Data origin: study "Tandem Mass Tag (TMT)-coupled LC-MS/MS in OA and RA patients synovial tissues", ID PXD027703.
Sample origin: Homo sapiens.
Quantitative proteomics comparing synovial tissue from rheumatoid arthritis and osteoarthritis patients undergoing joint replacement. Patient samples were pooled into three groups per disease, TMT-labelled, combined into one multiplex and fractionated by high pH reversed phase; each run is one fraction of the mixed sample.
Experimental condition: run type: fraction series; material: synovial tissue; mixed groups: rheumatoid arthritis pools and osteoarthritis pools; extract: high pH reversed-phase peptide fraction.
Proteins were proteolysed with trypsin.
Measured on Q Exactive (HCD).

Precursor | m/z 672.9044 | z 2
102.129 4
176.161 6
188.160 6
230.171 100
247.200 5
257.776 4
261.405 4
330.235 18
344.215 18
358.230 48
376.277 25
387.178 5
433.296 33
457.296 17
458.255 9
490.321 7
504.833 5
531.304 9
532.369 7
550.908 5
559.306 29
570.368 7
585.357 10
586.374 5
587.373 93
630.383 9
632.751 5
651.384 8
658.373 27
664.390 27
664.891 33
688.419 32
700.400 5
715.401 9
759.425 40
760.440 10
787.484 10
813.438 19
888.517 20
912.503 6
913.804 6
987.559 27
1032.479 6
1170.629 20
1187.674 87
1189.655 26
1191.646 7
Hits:
* (+229.16)-QVQNNVGK(+229.16) (confidence 0.99)
PTMs: a TMT 6/10/11-plex tag on the N-terminus and a TMT 6/10/11-plex tag on K8
Monoisotopic mass: 1343.7927 Da
Matched intensity: 44%
Backbone bonds with an ion: 6 of 7
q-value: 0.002
Organism: Homo sapiens
Peptide ends: one end was not made by the enzyme
Peak annotations:
- 230.17: intact tag
- 330.24: a1
- 358.23: b1
- 376.28: y1
- 433.30: y2
- 457.30: b2
- 532.37: y3
- 585.36: b3
- 664.39: prec-NH3(2+)
- 664.89: prec-NH3(2+) iso1
- 760.44: y5
- 813.44: b5
- 888.52: y6
- 912.50: b6
- 987.56: y7